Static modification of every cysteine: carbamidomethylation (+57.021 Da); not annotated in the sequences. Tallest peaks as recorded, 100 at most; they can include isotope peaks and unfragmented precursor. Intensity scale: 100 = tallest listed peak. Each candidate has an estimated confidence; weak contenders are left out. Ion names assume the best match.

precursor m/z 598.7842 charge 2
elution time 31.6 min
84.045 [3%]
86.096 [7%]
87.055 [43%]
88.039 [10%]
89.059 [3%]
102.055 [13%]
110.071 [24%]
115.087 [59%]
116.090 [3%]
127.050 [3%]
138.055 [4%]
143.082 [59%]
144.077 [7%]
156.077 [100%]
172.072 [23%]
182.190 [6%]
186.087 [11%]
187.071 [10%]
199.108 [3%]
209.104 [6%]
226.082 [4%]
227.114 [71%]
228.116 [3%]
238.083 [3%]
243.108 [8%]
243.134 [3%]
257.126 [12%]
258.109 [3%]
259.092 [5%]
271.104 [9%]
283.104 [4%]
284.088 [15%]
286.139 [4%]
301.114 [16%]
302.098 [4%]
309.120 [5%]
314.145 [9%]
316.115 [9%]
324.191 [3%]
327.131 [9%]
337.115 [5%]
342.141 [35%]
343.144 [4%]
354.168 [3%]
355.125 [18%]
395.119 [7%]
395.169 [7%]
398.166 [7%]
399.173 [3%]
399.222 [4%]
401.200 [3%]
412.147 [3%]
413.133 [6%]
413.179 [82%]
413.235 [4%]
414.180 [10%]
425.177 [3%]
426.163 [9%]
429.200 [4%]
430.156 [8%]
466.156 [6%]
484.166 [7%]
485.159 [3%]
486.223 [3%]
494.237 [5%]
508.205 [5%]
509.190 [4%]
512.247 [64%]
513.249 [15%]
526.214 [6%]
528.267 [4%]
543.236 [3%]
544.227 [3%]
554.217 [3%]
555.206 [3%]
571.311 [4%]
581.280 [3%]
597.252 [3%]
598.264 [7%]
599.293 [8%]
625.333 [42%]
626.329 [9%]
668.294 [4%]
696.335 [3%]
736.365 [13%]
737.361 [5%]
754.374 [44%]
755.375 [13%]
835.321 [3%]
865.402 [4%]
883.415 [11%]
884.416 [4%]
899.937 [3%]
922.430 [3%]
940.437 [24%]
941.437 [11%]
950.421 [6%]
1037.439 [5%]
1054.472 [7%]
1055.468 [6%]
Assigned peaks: no ion series assigned
Proposed peptides: none found
Observed mass: 1195.554 Da

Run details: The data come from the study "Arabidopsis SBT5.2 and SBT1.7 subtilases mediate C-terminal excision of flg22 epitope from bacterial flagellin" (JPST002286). Enzyme used for proteolysis: trypsin. Fragment spectra were generated by HCD and measured on Q Exactive.